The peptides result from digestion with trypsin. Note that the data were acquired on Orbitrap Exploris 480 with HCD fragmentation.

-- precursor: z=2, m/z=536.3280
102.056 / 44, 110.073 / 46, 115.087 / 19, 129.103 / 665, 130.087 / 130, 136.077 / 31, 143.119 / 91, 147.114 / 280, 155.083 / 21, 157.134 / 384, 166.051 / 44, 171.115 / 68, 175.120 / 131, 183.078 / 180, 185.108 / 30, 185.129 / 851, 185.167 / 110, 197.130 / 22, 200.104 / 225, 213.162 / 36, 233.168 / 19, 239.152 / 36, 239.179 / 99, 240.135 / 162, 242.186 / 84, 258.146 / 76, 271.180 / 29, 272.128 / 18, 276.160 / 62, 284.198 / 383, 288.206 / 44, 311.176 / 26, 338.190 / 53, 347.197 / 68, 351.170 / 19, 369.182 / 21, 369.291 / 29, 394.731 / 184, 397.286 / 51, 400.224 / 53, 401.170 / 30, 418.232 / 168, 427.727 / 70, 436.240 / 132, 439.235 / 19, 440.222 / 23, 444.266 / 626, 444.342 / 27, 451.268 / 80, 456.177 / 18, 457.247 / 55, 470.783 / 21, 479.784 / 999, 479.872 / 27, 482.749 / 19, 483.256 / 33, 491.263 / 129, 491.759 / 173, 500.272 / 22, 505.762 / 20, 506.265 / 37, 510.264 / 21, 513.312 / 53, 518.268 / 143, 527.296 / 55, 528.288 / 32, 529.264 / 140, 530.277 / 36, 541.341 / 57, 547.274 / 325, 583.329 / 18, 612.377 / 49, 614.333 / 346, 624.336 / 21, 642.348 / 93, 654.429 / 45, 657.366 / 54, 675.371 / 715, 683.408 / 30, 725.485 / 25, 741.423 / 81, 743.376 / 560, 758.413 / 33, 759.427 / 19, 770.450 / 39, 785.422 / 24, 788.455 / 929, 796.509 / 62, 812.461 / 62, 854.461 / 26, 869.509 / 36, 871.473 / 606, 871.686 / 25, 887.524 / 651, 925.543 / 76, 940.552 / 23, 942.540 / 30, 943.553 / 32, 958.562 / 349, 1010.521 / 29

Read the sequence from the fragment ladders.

Precursor m/z = 536.3280, charge = 2+, neutral mass = 1070.641 Da.

The y-ion series, read from the C-terminus, with a start of 19.018 (water plus a proton):
y1 147.114: +128.096 = K
y2 276.160: +129.046 = E
y3 347.197: +71.037 = A
y4 418.232: +71.035 = A
y5 547.274: +129.042 = E
y6 675.371: +128.097 = K
y7 788.455: +113.084 = L/I
y8 887.524: +99.069 = V
y9 958.562: +71.038 = A
Final y -> MH+: 113.09 = L/I

b series read N-terminus first; origin at a proton (1.007):
b2 185.129: +184.122 = perhaps A + L/I (order unknown)
b3 284.198: +99.069 = V
b4 397.286: +113.088 = L/I
b 925.543: +528.257 = a gap, left open
MH+ - H2O - last b ion: 128.10 = K

Calculated mass 1070.634 Da; matched peptide IAVLKEAAEK. The mass differences alone cannot distinguish L from I.

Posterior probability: 99%
Ion assignments: imm(E) 102.056, y1-H2O 129.103, y1-NH3 130.087, int. AV-CO 143.119, y1 147.114, a2 157.134, int. AV 171.115, b2 185.129, int. VL-CO 185.167, int. VL 213.162, int. LK 242.186, y2-H2O 258.146, int. EAA 272.128, y2 276.160, b3 284.198, y6²⁺ 338.190, y3 347.197, a4 369.291, y7²⁺ 394.731, b4 397.286, y4-H2O 400.224, int. EAAE 401.170, y4 418.232, y8²⁺ 444.266, y9-H2O²⁺ 470.783, y9²⁺ 479.784, y5-H2O 529.264, y5 547.274, y6-H2O 657.366, y6 675.371, y7-H2O 770.450, y7 788.455, y8-H2O 869.509, y8 887.524, b9 925.543, y9-H2O 940.552, y9 958.562
Likely interfering peptide: AQKEYYLR [z=2] - y1 175.120, b2 200.104, y2 288.206, y3 451.268, y4 614.333, y5 743.376, y6 871.473